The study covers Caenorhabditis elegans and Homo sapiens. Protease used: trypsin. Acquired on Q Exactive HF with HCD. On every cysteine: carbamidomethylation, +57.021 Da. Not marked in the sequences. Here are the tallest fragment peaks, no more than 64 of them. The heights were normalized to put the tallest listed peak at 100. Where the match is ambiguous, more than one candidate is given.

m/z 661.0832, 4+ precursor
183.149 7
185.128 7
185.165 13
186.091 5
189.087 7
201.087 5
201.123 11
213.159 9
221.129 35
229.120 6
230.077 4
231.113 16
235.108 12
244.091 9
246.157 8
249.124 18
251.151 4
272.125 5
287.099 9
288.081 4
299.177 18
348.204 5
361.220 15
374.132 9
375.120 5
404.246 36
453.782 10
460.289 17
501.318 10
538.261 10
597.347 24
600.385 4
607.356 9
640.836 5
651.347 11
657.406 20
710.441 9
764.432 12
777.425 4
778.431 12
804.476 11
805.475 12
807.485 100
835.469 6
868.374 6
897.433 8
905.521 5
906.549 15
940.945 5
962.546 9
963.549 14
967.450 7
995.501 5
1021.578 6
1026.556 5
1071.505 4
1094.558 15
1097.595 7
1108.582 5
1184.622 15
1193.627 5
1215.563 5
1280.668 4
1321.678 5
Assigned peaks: 361.220 -> y3 +SVR; 460.289 -> y4 +V; 597.347 -> y5 +H; 299.177 -> y5^2; 807.485 -> y7 +PL; 404.246 -> y7^2; 906.549 -> y8 +V; 453.782 -> y8^2; 1021.578 -> y9 +D; 1193.627 -> y11 +GN[Deamidated]; 1280.668 -> y12 +S; 640.836 -> y12^2; 249.124 -> b2 +FT; 868.374 -> b16^2; 231.113 -> b2-H2O; 221.129 -> a2; 201.123 -> internal TV; 235.108 -> internal FS; 251.151 -> internal LH; 288.081 -> internal GN[Deamidated]D; 348.204 -> internal PLH
Sequence: FTVNLHTNTADFSGN[Deamidated]DVPLHVSVR (confidence 85%)
Precursor mass error: +4.0 ppm
Explained intensity: 51%
Backbone bonds with an ion: 9 of 23
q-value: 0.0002
From protein: 32 kDa GBP (lec-2, Q20684)
Taxon: Caenorhabditis elegans
Measured neutral mass: 2640.304 Da